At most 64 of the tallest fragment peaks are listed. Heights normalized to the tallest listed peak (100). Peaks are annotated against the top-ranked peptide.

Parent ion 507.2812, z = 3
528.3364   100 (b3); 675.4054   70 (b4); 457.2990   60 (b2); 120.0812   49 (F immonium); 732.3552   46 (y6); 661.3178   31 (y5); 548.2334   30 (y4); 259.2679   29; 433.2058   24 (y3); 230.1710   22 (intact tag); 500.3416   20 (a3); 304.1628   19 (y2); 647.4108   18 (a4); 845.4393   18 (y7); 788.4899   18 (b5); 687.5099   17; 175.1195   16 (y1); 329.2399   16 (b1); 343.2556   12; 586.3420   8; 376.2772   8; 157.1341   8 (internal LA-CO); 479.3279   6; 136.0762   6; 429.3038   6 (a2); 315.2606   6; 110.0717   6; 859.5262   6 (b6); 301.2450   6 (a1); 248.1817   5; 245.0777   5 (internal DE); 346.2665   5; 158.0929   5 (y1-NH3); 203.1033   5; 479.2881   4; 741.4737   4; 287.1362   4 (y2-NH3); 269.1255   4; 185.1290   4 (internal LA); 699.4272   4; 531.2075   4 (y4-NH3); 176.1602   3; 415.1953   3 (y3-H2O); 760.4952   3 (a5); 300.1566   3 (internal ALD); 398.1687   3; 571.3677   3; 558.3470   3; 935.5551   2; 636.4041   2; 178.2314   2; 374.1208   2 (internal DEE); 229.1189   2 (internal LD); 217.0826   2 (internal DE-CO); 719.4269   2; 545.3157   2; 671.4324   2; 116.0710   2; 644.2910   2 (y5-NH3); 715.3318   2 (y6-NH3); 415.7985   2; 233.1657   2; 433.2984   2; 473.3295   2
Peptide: (+229.16)-VQAFLALDEER (very strong)
Formula: C65[13C]4H111N16[15N]O21
Monoisotopic mass: 1518.8245 Da
Backbone bonds with an ion: 10 of 10
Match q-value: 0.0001
Source protein: Glutamyl-tRNA(Gln) amidotransferase subunit A (gatA, O06491)
Residues: 40-50
Taxon: Bacillus subtilis
Observed mass: 1518.822 Da
Residues the ladder does not order: none

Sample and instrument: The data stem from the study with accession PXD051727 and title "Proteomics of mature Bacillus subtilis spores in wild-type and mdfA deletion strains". The sample derives from Bacillus subtilis PY79. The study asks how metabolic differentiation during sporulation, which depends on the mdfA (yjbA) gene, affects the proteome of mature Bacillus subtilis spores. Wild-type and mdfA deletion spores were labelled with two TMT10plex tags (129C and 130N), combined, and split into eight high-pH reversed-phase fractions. The sample: strain: PY79; material: mature spores; extract: high pH reversed-phase peptide fraction; fraction: 4. Peptides were produced with trypsin as the protease. Run on Orbitrap Fusion.